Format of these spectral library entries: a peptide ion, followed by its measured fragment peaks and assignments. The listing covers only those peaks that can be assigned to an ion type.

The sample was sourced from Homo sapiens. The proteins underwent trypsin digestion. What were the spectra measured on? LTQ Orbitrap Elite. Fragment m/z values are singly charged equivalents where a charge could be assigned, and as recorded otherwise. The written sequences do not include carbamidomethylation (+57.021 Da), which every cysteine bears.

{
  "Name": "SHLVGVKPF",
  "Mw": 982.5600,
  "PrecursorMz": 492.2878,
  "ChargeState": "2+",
  "mz": [110.072, 120.081, 225.099, 263.139, 285.192, 338.181, 369.252, 391.235, 409.750, 437.252, 448.771, 547.323, 593.343, 646.394, 759.479, 983.566],
  "intensity": [125, 390, 999, 908, 80, 565, 135, 107, 91, 141, 100, 123, 93, 155, 254, 513],
  "ion": ["imm. H", "imm. F", "b2", "y2", "internal GVK", "b3", "internal LVGV", "y3", "b8 2+", "b4", "y8 2+", "y5", "b6", "y6", "y7", "prec"]
}
Chance of being right: 0.99

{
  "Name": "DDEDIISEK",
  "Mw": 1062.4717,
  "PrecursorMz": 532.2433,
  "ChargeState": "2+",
  "mz": [130.086, 147.113, 363.188, 457.120, 476.274, 589.360, 704.390],
  "intensity": [418, 312, 999, 473, 459, 453, 512],
  "ion": ["y1-NH3", "y1", "y3", "b4-H2O", "y4", "y5", "y6"]
}
Chance of being right: 0.99

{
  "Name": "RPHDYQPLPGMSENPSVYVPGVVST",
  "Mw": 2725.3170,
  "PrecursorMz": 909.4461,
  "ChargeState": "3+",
  "mz": [120.065, 187.108, 189.088, 207.098, 353.217, 399.187, 440.247, 447.713, 559.309, 797.367, 894.910, 944.442, 953.439, 979.508, 1007.508, 1026.473, 1034.988, 1161.541, 1622.737, 1806.821, 2068.948, 2168.023, 2421.155],
  "intensity": [68, 81, 138, 199, 130, 63, 57, 82, 275, 155, 71, 196, 94, 70, 462, 54, 244, 230, 171, 146, 67, 999, 280],
  "ion": ["y1", "b3-H2O 2+", "y2-H2O", "y2", "internal VPGV", "b6 2+", "internal PGVVS", "b7 2+", "y6", "b6", "b16-H2O 2+", "b17-H2O 2+", "b17 2+", "a8", "b8", "b18-NH3 2+", "b18 2+", "b21 2+", "b14", "b16", "b18", "b19", "b22"]
}
Chance of being right: 0.99

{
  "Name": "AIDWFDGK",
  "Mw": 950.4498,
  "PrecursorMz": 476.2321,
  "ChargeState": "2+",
  "mz": [120.081, 129.102, 130.087, 147.114, 157.134, 159.092, 185.129, 204.134, 229.119, 274.118, 300.153, 302.113, 319.161, 449.186, 466.231, 652.309, 749.326, 767.336, 880.423],
  "intensity": [21, 51, 10, 13, 999, 59, 202, 166, 34, 76, 61, 104, 130, 16, 215, 208, 54, 928, 27],
  "ion": ["imm. F", "y1-H2O", "y1-NH3", "y1", "a2", "imm. W", "b2", "y2", "internal ID", "internal DW-CO", "b3", "internal DW", "y3", "internal DWF", "y4", "y5", "y6-H2O", "y6", "y7"]
}
Chance of being right: 0.99